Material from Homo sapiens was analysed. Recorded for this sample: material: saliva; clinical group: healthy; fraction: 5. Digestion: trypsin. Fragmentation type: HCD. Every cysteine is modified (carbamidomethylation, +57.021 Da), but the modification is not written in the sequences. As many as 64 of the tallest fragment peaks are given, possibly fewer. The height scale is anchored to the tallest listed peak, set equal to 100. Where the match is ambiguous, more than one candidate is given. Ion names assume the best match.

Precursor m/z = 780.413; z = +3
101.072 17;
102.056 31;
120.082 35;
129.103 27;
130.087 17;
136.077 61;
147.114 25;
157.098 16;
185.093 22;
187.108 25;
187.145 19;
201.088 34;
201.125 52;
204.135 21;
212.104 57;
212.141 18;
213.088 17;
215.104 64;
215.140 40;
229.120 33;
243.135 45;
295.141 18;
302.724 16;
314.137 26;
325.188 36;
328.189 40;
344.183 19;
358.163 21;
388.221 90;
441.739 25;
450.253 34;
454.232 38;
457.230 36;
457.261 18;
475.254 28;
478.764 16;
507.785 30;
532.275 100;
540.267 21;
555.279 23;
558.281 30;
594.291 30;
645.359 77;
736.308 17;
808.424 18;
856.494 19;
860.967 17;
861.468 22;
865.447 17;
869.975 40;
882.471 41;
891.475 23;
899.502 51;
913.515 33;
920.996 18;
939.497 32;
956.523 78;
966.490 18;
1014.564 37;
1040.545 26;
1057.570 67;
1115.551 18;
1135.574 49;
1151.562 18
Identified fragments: 102.056: imm. E, 129.103: y1-H2O+, 130.087: y1-NH3+, 147.114: y1+, 157.098: int. SP-CO, 185.093: int. SP, 187.108: a2+, 187.145: int. TL-CO, 201.125: int. DI-CO, 204.135: y2+, 212.104: int. PN, 215.104: b2+, 215.140: int. TL, 229.120: int. DI, 243.135: int. IE, 325.188: int. PNL, 328.189: b3+, 344.183: int. IET, 358.163: int. DIE, 388.221: y4+, 441.739: y9-NH3++, 450.253: y9++, 454.232: int. PNLE, 457.230: b4+, 475.254: y5+, 478.764: y10++, 532.275: y6+, 540.267: b5-H2O+, 558.281: b5+, 645.359: y7+, 891.475: y18++, 899.502: y9+, 939.497: y10-NH3+, 956.523: y10+, 1040.545: y11-NH3+, 1057.570: y11+, 1151.562: b11-H2O+
Best candidate: VDIETPNLEGTLTGPR[Deamidated]LGSPSGK
How sure: near certain, 99%
Other candidates: none
Modified residues: citrullination on R16
Molecular formula: C100H167N27O37
Protein: Neuroblast differentiation-associated protein AHNAK (AHNAK, Q09666)
Measured neutral mass: 2338.217 Da
Stretches of unproven order: V1-D2, P6-L12, P15-R16, P20-S21